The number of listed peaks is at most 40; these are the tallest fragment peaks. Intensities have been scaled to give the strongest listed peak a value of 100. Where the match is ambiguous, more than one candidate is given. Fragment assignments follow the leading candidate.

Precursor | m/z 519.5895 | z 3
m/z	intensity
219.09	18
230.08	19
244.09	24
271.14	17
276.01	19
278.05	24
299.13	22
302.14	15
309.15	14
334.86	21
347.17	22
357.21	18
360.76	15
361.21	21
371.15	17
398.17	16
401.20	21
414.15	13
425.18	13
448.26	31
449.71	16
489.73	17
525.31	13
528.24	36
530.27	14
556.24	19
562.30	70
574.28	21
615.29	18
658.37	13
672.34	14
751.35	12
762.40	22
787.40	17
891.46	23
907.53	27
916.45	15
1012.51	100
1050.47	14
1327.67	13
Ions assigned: y4 at 530.27, y6 at 787.40, y8 at 1012.51, b2 at 244.09, y7-NH3++ at 449.71
Peptide matches:
1. DQSTLPQEKPEER: 0.90
PTMs: none
Monoisotopic mass: 1555.7478 Da
Protein: 60S ribosome subunit biogenesis protein NOP8 (NOP8, Q08287)
Residues: 304-316
Taxon: Saccharomyces cerevisiae
Order not fixed by the main ion series: D1-Q2, S3-L5, P6-Q7, E8-K9, P10-R13

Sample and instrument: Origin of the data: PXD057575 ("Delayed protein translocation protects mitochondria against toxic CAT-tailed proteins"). Material from Saccharomyces cerevisiae was analysed. Experimental condition: material: cells; treatment: GFP-Trap pull-down of NS-mtGFP; medium: SLac-Ura with 0.5% galactose; time: 20 h growth; extract: on-bead tryptic digest. The protease here was trypsin. Mass spectrometer used: impact II. Processing: isotope clusters collapsed and converted to charge 1; other peaks left as measured.